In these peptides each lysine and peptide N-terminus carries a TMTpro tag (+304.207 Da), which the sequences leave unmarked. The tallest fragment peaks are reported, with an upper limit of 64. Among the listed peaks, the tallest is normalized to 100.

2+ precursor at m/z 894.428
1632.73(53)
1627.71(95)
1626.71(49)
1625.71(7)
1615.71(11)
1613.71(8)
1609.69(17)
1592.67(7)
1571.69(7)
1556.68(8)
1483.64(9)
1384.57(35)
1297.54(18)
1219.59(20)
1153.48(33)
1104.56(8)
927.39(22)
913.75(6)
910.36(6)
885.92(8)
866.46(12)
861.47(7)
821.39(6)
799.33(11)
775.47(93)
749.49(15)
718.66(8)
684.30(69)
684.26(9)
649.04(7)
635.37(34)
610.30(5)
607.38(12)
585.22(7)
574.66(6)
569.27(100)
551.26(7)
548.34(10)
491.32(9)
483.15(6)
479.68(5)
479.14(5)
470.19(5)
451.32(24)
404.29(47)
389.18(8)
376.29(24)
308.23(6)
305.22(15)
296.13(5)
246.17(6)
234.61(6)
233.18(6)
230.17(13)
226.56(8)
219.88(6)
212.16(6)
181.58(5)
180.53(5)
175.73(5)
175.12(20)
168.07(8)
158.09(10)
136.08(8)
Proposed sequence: VSGSPEQDDYSSGR - confident, 99%
Modified residues: only the fixed ones
Share of listed intensity explained: 49%
Bonds covered: 9 of 13
Species: Mus musculus
Stretches of unproven order: P5-E6, Y10-G13
Identified fragments: 175.12: y1; 569.27: y5; 684.30: y6; 799.33: y7; 927.39: y8; 1153.48: y10; 1297.54: y12; 1384.57: y13; 404.29: b1; 491.32: b2; 548.34: b3; 635.37: b4; 861.47: b6; 1104.56: b8; 1219.59: b9; 158.09: y1-NH3; 389.18: y4-NH3; 551.26: y5-H2O; 910.36: y8-NH3; 376.29: a1; 607.38: a4; 885.92: prec-NH3²⁺; 470.19: internal PEQD; 585.22: internal PEQDD; 136.08: imm. Y; 305.22: tag ion

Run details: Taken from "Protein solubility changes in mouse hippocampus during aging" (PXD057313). The specimen is from Mus musculus. Sample conditions: run type: fraction series; material: hippocampus; fraction: 20. Enzyme used for proteolysis: trypsin. The mass spectrometer used was Orbitrap Exploris 480, with HCD as the fragmentation method.